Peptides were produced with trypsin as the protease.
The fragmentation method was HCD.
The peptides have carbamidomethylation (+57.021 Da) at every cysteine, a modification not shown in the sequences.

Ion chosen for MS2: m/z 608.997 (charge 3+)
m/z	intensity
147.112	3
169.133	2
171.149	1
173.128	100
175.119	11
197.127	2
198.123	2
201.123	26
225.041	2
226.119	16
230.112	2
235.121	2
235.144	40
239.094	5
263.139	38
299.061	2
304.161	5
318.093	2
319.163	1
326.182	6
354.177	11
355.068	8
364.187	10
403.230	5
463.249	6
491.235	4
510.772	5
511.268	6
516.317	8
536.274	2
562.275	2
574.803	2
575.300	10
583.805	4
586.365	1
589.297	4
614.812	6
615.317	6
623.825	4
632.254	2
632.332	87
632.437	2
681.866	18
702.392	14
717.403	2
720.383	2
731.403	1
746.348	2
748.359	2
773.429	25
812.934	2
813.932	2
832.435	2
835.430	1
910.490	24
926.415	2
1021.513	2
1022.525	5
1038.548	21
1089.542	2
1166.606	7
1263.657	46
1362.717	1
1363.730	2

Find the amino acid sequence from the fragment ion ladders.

With m/z 608.997 and charge 3+, the precursor has a neutral mass of 1823.969 Da.

For the y series, read from the C-terminus and start from water plus a proton (19.018):
y1 175.119: +156.101 = R
y2 304.161: +129.042 = E
y3 403.230: +99.069 = V
y4 516.317: +113.087 = L/I
y5 702.392: +186.075 = W
y6 773.429: +71.037 = A
y7 910.490: +137.061 = H
y8 1038.548: +128.058 = Q
y9 1166.606: +128.058 = Q
y10 1263.657: +97.051 = P
y11 1362.717: +99.060 = V
Beyond the last y ion, up to the whole peptide (MH+): 462.26 = a gap, left open

Start at 1.007 (a proton) and follow the b series from the N-terminus:
b2 201.123: +200.116 = a mass that would fit L/I + S, or T + V
b3 364.187: +163.064 = Y
b4 463.249: +99.062 = V

Together the steps give (200.116 Da)YVVPQQHAWLVER, with each open stretch written as its mass. Each L may be isoleucine.

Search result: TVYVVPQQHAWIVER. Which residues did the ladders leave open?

200.116 = TV (calculated 200.116)
Its calculated mass is 1823.968 Da, and the precursor gives 1823.969.

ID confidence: 99%
Peak identities: 169.133 -> internal VP-28 | 173.128 -> a2 | 175.119 -> y1 | 197.127 -> internal VP | 198.123 -> internal PQ-28 | 201.123 -> b2 | 226.119 -> internal PQ | 235.144 -> internal VY-28 | 263.139 -> internal VY | 304.161 -> y2 | 354.177 -> internal PQQ | 364.187 -> b3 | 403.230 -> y3 | 463.249 -> b4 | 491.235 -> internal PQQH | 510.772 -> y8-18^2 | 511.268 -> y8-17^2 | 516.317 -> y4 | 562.275 -> internal PQQHA | 574.803 -> y9-18^2 | 575.300 -> y9-17^2 | 583.805 -> y9^2 | 623.825 -> y10-17^2 | 632.332 -> y10^2 | 681.866 -> y11^2 | 702.392 -> y5 | 731.403 -> y12^2 | 773.429 -> y6 | 812.934 -> y13^2 | 910.490 -> y7 | 1021.513 -> y8-17 | 1038.548 -> y8 | 1166.606 -> y9 | 1263.657 -> y10 | 1362.717 -> y11 | 1363.730 -> y11 13C